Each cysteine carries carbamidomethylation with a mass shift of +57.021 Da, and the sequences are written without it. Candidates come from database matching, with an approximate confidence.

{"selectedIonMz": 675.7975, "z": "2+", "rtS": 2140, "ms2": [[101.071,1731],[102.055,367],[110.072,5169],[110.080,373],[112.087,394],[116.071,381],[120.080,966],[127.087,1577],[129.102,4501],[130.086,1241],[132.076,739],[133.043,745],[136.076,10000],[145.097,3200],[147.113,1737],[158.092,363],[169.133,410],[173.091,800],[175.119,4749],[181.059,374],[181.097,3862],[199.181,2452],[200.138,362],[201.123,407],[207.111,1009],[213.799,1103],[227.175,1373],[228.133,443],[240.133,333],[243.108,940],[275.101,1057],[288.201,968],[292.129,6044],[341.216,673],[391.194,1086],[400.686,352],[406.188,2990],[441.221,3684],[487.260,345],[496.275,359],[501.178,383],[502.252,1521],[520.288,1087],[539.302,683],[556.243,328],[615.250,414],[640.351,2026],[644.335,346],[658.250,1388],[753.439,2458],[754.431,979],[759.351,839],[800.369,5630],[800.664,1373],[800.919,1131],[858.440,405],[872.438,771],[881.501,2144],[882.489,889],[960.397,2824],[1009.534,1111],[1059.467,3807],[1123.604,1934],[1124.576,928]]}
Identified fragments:
y1 +R 175.119
y3 +HE 441.221
y4 +D 556.243
y6 +PF 800.369
y6(2+) 400.686
y7 +C 960.397
y8 +V 1059.467
b2 +YQ 292.129
b3 +V 391.194
y1-NH3 158.092
b2-NH3 275.101
int QV-CO 200.138
int QV 228.133
Imm-Q 101.071
Imm-E 102.055
Imm-H 110.072
Imm-R-NH3 112.087
Imm-F 120.080
Imm-C(cam) 133.043
Imm-Y 136.076
Sequences that fit:
#1 YQVCPFDHER (prob. 99%)
Calculated monoisotopic mass: 1349.5823 Da | Explained intensity: 48% | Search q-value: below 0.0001 | Precursor neutral mass: 1349.580 Da

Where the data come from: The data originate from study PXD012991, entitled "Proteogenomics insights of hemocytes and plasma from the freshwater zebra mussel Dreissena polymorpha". The specimen is from Dreissena polymorpha. Proteolysis: trypsin. For these measurements the instrument was Q Exactive.